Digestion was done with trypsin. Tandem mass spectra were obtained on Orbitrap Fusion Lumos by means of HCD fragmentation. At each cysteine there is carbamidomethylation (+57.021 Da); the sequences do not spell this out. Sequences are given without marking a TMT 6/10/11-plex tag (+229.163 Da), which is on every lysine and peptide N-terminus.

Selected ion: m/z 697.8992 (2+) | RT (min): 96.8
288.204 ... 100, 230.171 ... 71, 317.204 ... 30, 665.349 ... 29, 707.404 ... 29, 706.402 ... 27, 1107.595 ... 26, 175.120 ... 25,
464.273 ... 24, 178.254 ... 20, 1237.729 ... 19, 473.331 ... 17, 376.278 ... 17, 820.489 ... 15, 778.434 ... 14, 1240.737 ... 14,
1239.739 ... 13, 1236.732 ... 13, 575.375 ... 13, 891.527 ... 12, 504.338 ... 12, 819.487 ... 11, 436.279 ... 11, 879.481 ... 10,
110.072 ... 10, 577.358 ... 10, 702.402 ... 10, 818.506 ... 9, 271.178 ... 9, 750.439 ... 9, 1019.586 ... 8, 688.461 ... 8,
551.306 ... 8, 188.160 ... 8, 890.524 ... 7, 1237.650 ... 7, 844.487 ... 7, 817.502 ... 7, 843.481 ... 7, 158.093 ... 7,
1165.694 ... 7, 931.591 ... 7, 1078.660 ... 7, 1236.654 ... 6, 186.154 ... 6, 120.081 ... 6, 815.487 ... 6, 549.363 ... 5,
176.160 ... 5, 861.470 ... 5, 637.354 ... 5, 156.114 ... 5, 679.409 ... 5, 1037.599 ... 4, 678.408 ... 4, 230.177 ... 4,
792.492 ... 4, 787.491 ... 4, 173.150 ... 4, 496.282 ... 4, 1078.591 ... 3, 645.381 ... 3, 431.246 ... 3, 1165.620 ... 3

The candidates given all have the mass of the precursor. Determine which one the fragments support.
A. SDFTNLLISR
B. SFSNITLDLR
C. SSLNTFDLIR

SFSNITLDLR (B).

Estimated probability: 0.99
Peak labels: 120.081 F immonium, 158.093 y(1)-NH3, 175.120 y(1), 230.171 intact tag, 271.178 y(2)-NH3, 288.204 y(2), 317.204 b(1), 436.279 a(2), 464.273 b(2), 551.306 b(3), 637.354 a(4), 665.349 b(4), 750.439 a(5), 778.434 b(5), 844.487 y(7), 861.470 b(6)-H2O, 879.481 b(6), 1078.591 y(9), 1107.595 b(8)